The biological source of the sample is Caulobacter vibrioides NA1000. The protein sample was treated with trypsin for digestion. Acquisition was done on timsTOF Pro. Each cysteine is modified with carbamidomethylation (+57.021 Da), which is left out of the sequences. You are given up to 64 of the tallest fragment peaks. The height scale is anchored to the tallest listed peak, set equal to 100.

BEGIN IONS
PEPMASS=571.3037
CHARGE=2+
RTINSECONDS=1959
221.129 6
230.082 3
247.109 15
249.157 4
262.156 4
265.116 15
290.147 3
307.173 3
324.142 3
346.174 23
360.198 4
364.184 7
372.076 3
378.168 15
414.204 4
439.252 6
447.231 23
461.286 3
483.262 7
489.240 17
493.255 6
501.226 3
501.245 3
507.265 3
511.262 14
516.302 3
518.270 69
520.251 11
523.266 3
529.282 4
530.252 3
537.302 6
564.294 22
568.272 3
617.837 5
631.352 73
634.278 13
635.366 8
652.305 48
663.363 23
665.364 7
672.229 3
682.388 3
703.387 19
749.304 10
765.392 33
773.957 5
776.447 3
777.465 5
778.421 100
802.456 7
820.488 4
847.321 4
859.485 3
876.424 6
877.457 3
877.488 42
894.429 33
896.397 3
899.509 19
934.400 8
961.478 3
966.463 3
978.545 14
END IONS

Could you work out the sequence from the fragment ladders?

With a charge of 2+, the precursor at m/z 571.3037 amounts to 1140.593 Da as a neutral molecule.

y ions read from the C-terminal end; the starting point is water plus a proton (19.018):
y? 360.198: +341.180 = unidentified residues
y? 447.231: +87.033 = S
y? 518.270: +71.039 = A
y? 631.352: +113.082 = L/I
y? 778.421: +147.069 = F
y? 877.488: +99.067 = V
y? 978.545: +101.057 = T
Remaining mass between the last y ion and MH+: 163.06 = Y

b ions, from the N-terminus, starting at a proton (1.007):
b2 265.116: +264.109 = perhaps T + Y (order unknown)
b3 364.184: +99.068 = V
b4 511.262: +147.078 = F

Putting the steps together: YTVFLAS{341.180}. This is not a full sequence. Leu and Ile weigh the same, so both are written L.

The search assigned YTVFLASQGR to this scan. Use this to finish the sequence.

QGR weighs 341.181, for the gap of 341.180.
The whole peptide comes to 1140.593 Da, against 1140.593 measured.

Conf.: confident
Fragment ions:
b2-H2O 247.109
b2 265.116
y6-H2O 2+ 307.173
b3-H2O 346.174
y3 360.198
b3 364.184
y8 2+ 439.252
y4 447.231
a4 483.262
y5-NH3 501.245
b4 511.262
y5 518.270
y6 631.352
y7 778.421
y8-H2O 859.485
y8 877.488
y9 978.545
Likely also present: RYPFVLANDDTQDR/3 at m/z 570.61, with y2 290.147, b4 564.294, y5 634.278, b5 663.363, y6 749.304, b6 776.447